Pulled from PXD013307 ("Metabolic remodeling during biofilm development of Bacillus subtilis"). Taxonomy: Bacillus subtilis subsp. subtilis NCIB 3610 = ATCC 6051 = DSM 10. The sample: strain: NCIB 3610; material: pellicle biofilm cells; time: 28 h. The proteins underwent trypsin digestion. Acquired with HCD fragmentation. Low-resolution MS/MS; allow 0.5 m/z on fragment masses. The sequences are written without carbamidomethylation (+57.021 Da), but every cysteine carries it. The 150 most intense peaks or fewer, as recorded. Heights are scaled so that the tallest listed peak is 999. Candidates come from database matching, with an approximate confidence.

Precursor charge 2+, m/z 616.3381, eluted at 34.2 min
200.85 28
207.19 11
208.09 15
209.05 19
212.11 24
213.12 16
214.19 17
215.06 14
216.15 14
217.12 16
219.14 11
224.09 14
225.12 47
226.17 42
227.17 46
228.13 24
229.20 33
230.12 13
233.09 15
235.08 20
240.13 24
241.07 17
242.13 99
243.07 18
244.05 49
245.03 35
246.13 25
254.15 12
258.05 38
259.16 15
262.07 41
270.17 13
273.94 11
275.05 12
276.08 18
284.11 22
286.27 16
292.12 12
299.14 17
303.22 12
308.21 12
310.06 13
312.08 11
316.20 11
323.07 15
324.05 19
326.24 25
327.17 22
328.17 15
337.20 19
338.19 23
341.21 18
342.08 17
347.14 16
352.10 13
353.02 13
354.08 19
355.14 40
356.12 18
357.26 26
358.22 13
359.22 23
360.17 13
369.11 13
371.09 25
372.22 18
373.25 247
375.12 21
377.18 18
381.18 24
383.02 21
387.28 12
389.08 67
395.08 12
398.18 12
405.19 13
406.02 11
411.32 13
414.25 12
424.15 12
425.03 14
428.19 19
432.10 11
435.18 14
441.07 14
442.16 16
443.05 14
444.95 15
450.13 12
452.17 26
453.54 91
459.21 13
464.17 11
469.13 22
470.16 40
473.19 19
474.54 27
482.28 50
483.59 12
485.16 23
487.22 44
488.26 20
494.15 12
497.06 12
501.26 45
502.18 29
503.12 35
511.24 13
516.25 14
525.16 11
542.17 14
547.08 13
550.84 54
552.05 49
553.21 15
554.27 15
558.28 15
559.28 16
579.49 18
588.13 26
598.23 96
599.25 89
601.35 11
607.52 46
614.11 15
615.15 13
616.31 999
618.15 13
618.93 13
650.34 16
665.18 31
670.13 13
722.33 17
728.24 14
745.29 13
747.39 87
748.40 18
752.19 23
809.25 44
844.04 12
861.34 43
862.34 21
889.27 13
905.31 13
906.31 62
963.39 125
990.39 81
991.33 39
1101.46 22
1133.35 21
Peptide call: IQENPYQLVK
Posterior probability: 0.99
Modified residues: none
Molecular formula: C56H90N14O17
Monoisotopic mass: 1230.6608 Da
Precursor mass error: +0.7 ppm
Explained intensity: 16%
Cleavages seen: 7 of 9
Source protein: ATP-dependent RecD2 DNA helicase (recD2, O34481)
Position in protein: 193-202
Species: Bacillus subtilis
Order not fixed by the main ion series: I1-Q2, V9-K10
Fragment ions:
* 224.09 = b2-18
* 225.12 = b2-17
* 242.13 = b2
* 246.13 = y2
* 341.21 = y3-18
* 353.02 = b3-18
* 354.08 = b3-17
* 359.22 = y3
* 371.09 = b3
* 485.16 = b4
* 487.22 = y4
* 488.26 = y4 iso1
* 607.52 = precursor-18^2
* 650.34 = y5
* 728.24 = b6-17
* 745.29 = b6
* 747.39 = y6
* 748.40 = y6 iso1
* 861.34 = y7
* 862.34 = y7 iso1
* 990.39 = y8
* 991.33 = y8 iso1
* 1101.46 = y9-17